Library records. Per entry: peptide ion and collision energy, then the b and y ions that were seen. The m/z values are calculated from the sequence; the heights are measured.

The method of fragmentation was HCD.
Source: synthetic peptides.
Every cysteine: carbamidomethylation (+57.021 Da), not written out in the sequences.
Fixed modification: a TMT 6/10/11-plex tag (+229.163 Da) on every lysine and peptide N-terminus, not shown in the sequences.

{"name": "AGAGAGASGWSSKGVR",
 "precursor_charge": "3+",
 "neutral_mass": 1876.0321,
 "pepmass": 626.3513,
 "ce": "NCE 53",
 "mz_values": [175.119, 274.187, 301.207, 331.209, 344.737, 358.229, 388.253, 429.266, 486.287, 557.324, 614.346, 685.383, 772.415, 829.437, 862.531, 1015.516, 1105.632, 1192.664, 1320.722],
 "intensity_values": [999, 80, 549, 210, 20, 629, 20, 450, 899, 400, 619, 150, 100, 80, 20, 20, 20, 20, 20],
 "ion": ["y1", "y2", "b1", "y3", "y4++", "b2", "y5++", "b3", "b4", "b5", "b6", "b7", "b8", "b9", "y6", "b10", "y8", "y9", "y11"]}

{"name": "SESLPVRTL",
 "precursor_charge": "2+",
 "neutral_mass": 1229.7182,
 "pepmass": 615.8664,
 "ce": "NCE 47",
 "mz_values": [132.102, 233.150, 317.202, 389.251, 446.245, 488.319, 499.795, 533.277, 585.372, 646.361, 698.456, 743.414, 785.488, 842.482, 914.531],
 "intensity_values": [60, 100, 150, 60, 360, 20, 60, 999, 200, 879, 50, 60, 130, 80, 50],
 "ion": ["y1", "y2", "b1", "y3", "b2", "y4", "b7++", "b3", "y5", "b4", "y6", "b5", "y7", "b6", "y8"]}

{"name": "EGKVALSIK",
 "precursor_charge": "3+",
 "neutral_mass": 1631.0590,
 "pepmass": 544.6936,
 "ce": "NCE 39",
 "mz_values": [359.213, 376.276, 387.250, 416.234, 436.784, 472.302, 489.360, 528.845, 572.361, 576.392, 608.923, 628.903, 637.434, 689.476, 760.513, 773.492, 859.581, 872.561, 943.598, 1056.682, 1143.714],
 "intensity_values": [354, 708, 291, 62, 541, 999, 291, 687, 728, 749, 83, 229, 687, 416, 375, 62, 146, 62, 62, 42, 42],
 "ion": ["b1", "y1", "b3++", "b2", "b4++", "b5++", "y2", "b6++", "b7++", "y3", "y7++", "b8++", "y8++", "y4", "y5", "b3", "y6", "b4", "b5", "b6", "b7"]}

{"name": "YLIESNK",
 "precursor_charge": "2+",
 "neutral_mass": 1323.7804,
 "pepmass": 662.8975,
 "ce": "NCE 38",
 "mz_values": [376.276, 393.234, 490.319, 506.318, 577.351, 619.402, 706.393, 748.444, 819.477, 835.476, 932.561, 949.519],
 "intensity_values": [260, 999, 190, 849, 549, 410, 480, 330, 370, 110, 290, 60],
 "ion": ["y1", "b1", "y2", "b2", "y3", "b3", "y4", "b4", "y5", "b5", "y6", "b6"]}

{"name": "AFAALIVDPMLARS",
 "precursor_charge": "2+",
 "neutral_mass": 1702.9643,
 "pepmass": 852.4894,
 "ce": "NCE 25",
 "mz_values": [301.207, 448.276, 519.313, 590.350, 674.365, 703.434, 789.392, 799.968, 816.518, 888.461, 915.586, 1001.545, 1030.613, 1114.629, 1185.666, 1256.703, 1403.771],
 "intensity_values": [50, 40, 50, 50, 999, 80, 30, 50, 70, 40, 40, 30, 470, 20, 20, 10, 10],
 "ion": ["b1", "b2", "b3", "b4", "y6", "b5", "y7", "b13++", "b6", "y8", "b7", "y9", "b8", "y10", "y11", "y12", "y13"]}

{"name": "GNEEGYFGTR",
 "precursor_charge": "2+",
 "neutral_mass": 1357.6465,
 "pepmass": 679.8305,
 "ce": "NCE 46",
 "mz_values": [175.119, 276.167, 287.192, 333.188, 401.235, 480.257, 530.277, 643.320, 659.320, 700.341, 716.341, 829.384, 879.405, 958.427, 1026.473, 1072.469, 1083.495],
 "intensity_values": [789, 90, 240, 120, 290, 120, 559, 50, 509, 300, 999, 150, 220, 30, 30, 30, 20],
 "ion": ["y1", "y2", "b1", "y3", "b2", "y4", "b3", "y5", "b4", "y6", "b5", "y7", "b6", "y8", "b7", "y9", "b8"]}

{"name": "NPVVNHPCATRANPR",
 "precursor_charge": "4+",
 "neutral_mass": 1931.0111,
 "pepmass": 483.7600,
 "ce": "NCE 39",
 "mz_values": [175.119, 272.172, 344.213, 348.179, 386.215, 393.222, 393.865, 441.266, 445.756, 457.252, 473.238, 521.764, 530.276, 540.334, 590.294, 639.403, 647.315, 696.849, 746.383, 753.446, 794.910],
 "intensity_values": [30, 40, 529, 80, 10, 40, 20, 60, 20, 40, 130, 999, 20, 210, 100, 120, 130, 90, 10, 170, 10],
 "ion": ["y1", "y2", "b1", "y9+++", "y3", "y7++", "y10+++", "b2", "b6++", "y4", "y8++", "y9++", "y14+++", "b3", "y10++", "b4", "y11++", "y12++", "y13++", "b5", "y14++"]}

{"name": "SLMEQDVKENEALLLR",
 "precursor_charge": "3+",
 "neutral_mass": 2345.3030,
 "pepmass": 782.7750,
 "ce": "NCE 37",
 "mz_values": [175.119, 288.203, 317.202, 401.287, 430.286, 514.371, 561.327, 585.408, 657.901, 690.369, 695.394, 707.435, 714.451, 759.916, 764.948, 816.937, 818.428, 828.494, 828.978, 881.458, 893.499, 916.977, 933.455, 957.536, 959.019, 973.519, 1015.561, 1030.061, 1032.523, 1086.603, 1314.794],
 "intensity_values": [928, 121, 383, 121, 373, 50, 313, 303, 121, 313, 161, 999, 71, 161, 81, 121, 151, 222, 131, 404, 81, 464, 726, 182, 141, 313, 101, 91, 131, 293, 61],
 "ion": ["y1", "y2", "b1", "y3", "b2", "y4", "b3", "y5", "y9++", "b4", "b8++", "y10++", "y6", "b9++", "y11++", "b10++", "b5", "y7", "y12++", "b11++", "y13++", "b12++", "b6", "y8", "y14++", "b13++", "y15++", "b14++", "b7", "b15++", "y9"]}

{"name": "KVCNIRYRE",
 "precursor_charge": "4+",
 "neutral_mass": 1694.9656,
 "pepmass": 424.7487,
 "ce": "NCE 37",
 "mz_values": [148.060, 294.218, 304.162, 343.752, 368.709, 410.590, 423.767, 464.944, 467.225, 480.789, 505.745, 537.331, 555.280, 587.428],
 "intensity_values": [140, 559, 120, 939, 70, 190, 719, 240, 699, 999, 110, 250, 200, 60],
 "ion": ["y1", "b1++", "y2", "b2++", "y5++", "b6+++", "b3++", "b7+++", "y3", "b4++", "y7++", "b5++", "y8++", "b1"]}

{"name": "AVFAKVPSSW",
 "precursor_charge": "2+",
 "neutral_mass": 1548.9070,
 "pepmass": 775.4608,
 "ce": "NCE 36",
 "mz_values": [205.097, 292.129, 301.207, 379.161, 400.276, 476.214, 488.323, 537.857, 547.344, 575.282, 586.384, 618.381, 629.900, 673.416, 932.540, 975.639, 1003.577, 1074.708, 1150.646, 1249.714],
 "intensity_values": [70, 110, 579, 30, 500, 230, 989, 999, 360, 50, 30, 300, 270, 190, 100, 200, 130, 120, 160, 90],
 "ion": ["y1", "y2", "b1", "y3", "b2", "y4", "b5++", "b6++", "b3", "y5", "b7++", "b4", "b8++", "b9++", "y6", "b5", "y7", "b6", "y8", "y9"]}

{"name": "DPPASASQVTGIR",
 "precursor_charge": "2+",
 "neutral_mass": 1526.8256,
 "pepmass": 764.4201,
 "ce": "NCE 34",
 "mz_values": [175.119, 345.197, 442.250, 446.272, 543.799, 545.341, 592.325, 610.340, 673.399, 697.372, 760.431, 768.409, 831.468, 855.441, 918.500, 983.500, 989.537, 1082.568, 1086.590, 1183.643, 1240.637],
 "intensity_values": [120, 669, 40, 30, 30, 20, 110, 40, 20, 30, 50, 40, 40, 30, 100, 50, 90, 20, 170, 999, 10],
 "ion": ["y1", "b1", "b2", "y4", "y11++", "y5", "y12++", "b4", "y6", "b5", "y7", "b6", "y8", "b7", "y9", "b8", "y10", "b9", "y11", "y12", "b11"]}

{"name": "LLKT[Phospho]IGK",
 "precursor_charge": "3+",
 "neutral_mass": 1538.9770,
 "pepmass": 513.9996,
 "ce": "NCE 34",
 "mz_values": [343.254, 376.276, 407.302, 433.297, 456.338, 546.381, 599.372],
 "intensity_values": [490, 340, 889, 929, 220, 999, 170],
 "ion": ["b1", "y1", "b3++", "y2", "b2", "y3", "y6++"]}